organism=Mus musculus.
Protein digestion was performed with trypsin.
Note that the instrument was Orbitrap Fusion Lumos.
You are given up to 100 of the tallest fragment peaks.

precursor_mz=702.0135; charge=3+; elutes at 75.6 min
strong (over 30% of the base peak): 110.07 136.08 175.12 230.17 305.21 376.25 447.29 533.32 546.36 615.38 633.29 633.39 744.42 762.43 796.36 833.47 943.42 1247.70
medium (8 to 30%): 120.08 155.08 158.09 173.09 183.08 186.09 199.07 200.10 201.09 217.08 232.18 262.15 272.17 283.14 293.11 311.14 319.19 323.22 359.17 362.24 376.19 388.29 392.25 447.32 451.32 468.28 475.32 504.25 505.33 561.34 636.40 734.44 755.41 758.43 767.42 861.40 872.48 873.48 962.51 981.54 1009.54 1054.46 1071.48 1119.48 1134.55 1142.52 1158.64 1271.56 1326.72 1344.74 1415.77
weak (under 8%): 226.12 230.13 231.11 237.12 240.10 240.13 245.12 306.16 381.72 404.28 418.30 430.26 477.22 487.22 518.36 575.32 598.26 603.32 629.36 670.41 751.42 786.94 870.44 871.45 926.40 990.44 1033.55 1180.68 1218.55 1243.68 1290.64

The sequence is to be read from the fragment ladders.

Precursor neutral mass is 2103.019 Da (m/z 702.0135, charge state 3+).

y series (read from the C-terminus; start 19.018, water plus a proton):
y1 175.12: +156.10 = R
y2 262.15: +87.03 = S
y3 376.19: +114.04 = N
y4 504.25: +128.06 = Q
y5 633.29: +129.04 = E
y6 796.36: +163.07 = Y
y7 943.42: +147.06 = F
y8 1071.48: +128.06 = Q
y9 1142.52: +71.04 = A
y10 1271.56: +129.04 = E
From the last y ion up to MH+: 832.47 = an open gap

b series, reading in from the N-terminus, initial value a proton (1.007):
b1 376.25: +375.24 = A with the terminal +304.21
b2 447.29: +71.04 = A
b3 546.36: +99.07 = V
b4 633.39: +87.03 = S
b5 762.43: +129.04 = E
b6 833.47: +71.04 = A
b7 962.51: +129.04 = E
b8 1033.55: +71.04 = A

Peptide: (tmtpro)-AAVSEAEAQFYEQNSR | calculated mass: 2103.019 Da.

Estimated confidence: 99%
Fragment ions: 120.08: immonium F, 136.08: immonium Y, 158.09: y_1-17, 173.09: internal-EA-28, 175.12: y_1, 183.08: internal-EA-18, 199.07: internal-SE-18, 200.10: internal-AQ, 201.09: internal-EA, 217.08: internal-SE, 245.12: y_2-17, 262.15: y_2, 283.14: internal-FY-28, 293.11: internal-YE, 305.21: tag ion, 311.14: internal-FY, 359.17: y_3-17, 376.19: y_3, 376.25: b_1, 447.29: b_2, 487.22: y_4-17, 504.25: y_4, 518.36: a_3, 546.36: b_3, 615.38: b_4-18, 633.29: y_5, 633.39: b_4, 734.44: a_5, 744.42: b_5-18, 762.43: b_5, 796.36: y_6, 833.47: b_6, 926.40: y_7-17, 943.42: y_7, 962.51: b_7, 1033.55: b_8, 1054.46: y_8-17, 1071.48: y_8, 1142.52: y_9, 1271.56: y_10